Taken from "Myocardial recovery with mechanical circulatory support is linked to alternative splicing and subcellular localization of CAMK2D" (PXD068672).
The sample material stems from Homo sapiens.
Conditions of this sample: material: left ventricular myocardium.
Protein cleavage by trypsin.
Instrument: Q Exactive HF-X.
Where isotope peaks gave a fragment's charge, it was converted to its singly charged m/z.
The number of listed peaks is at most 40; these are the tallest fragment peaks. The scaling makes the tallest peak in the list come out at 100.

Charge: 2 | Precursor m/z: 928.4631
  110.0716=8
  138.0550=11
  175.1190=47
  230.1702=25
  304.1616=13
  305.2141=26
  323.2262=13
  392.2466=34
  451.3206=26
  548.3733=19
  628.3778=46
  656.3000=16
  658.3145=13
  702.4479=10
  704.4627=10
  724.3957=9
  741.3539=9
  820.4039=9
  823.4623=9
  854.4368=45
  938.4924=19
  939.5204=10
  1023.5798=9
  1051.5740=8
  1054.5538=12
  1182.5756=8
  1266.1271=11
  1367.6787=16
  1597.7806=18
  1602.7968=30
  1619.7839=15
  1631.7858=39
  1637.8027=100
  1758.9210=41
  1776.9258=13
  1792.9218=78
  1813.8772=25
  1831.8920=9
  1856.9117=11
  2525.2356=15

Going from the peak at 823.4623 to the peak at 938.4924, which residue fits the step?
Taking the difference yields 115.0301, in agreement with aspartate (D), residue mass 115.0269.

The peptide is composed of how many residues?
13 residues in total.

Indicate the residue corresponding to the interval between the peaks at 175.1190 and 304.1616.
Gap: 129.0426 | Match: glutamate (E) | Residue mass: 129.0426

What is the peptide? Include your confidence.
[TMTpro]-SFANVDIM[Oxidation]PQEER - almost certain

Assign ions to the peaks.
- y1, 175.1190
- y2, 304.1616
- cleaved tag, 305.2141
- b1, 392.2466
- y5, 658.3145
- b4, 724.3957
- y6-CH4SO, 741.3539
- b5, 823.4623
- y7-CH4SO, 854.4368
- b6, 938.4924
- a7, 1023.5798
- b7, 1051.5740
- y10-CH4SO, 1182.5756